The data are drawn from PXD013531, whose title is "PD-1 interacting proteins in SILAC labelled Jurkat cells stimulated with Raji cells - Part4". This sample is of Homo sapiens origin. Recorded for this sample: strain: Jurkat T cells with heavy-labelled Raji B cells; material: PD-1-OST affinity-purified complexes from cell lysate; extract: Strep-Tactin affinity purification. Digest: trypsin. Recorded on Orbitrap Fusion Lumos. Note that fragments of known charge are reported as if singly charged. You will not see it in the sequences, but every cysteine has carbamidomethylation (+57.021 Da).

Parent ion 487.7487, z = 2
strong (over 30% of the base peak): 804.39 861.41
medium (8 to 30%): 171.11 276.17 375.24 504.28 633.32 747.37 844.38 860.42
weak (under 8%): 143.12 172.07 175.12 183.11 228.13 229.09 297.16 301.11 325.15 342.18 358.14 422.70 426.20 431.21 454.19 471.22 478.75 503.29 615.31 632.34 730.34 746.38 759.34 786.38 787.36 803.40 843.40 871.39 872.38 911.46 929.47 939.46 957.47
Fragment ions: none
Peptide call: no reliable match
Precursor neutral mass: 973.483 Da